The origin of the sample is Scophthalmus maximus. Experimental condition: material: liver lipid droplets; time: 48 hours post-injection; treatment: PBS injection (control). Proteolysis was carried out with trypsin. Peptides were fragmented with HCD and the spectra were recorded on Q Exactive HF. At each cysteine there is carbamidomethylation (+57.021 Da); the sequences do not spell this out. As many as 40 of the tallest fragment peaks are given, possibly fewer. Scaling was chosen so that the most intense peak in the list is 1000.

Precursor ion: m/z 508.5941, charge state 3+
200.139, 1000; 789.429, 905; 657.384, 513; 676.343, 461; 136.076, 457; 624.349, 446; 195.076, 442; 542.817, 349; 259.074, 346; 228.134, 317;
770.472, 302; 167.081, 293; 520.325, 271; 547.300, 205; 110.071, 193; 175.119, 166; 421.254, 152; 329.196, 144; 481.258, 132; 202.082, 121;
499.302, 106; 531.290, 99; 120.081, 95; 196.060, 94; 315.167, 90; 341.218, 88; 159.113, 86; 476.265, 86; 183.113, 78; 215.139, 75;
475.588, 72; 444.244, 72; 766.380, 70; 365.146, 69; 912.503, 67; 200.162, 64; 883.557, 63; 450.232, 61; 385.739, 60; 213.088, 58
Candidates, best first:
  EM[+15.9949]YSNILHVFVR [99%]
Mods: oxidation on M2
Theoretical neutral mass: 1522.7602 Da
Bonds covered: 9 of 11
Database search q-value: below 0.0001
Order not shown by the fragments: E1-M2, F10-V11
Fragment annotation:
200.139, 1000 [?]; 789.429, 905 [?]; 657.384, 513 [y(5)]; 676.343, 461 [?]; 136.076, 457 [immonium Y]; 624.349, 446 [y(10) 2+]; 195.076, 442 [?]; 542.817, 349 [y(9) 2+]; 259.074, 346 [b(2)-H2O]; 228.134, 317 [?];
770.472, 302 [y(6)]; 167.081, 293 [?]; 520.325, 271 [y(4)]; 547.300, 205 [?]; 110.071, 193 [immonium H]; 175.119, 166 [y(1)]; 421.254, 152 [y(3)]; 329.196, 144 [y(5) 2+]; 481.258, 132 [?]; 202.082, 121 [internal SN];
499.302, 106 [y(8) 2+]; 531.290, 99 [?]; 120.081, 95 [immonium F]; 196.060, 94 [?]; 315.167, 90 [internal SNI]; 341.218, 88 [?]; 159.113, 86 [?]; 476.265, 86 [?]; 183.113, 78 [?]; 215.139, 75 [?];
475.588, 72 [?]; 444.244, 72 [?]; 766.380, 70 [?]; 365.146, 69 [internal YSN]; 912.503, 67 [?]; 200.162, 64 [?]; 883.557, 63 [y(7)]; 450.232, 61 [?]; 385.739, 60 [y(6) 2+]; 213.088, 58 [b(2)-CH4SO]
Another precursor seems to contribute: NILEAMIGR (2+), giving b(2) 228.13, b(3) 341.22, y(4) 476.27, y(5) 547.30, y(6) 676.34, y(7) 789.43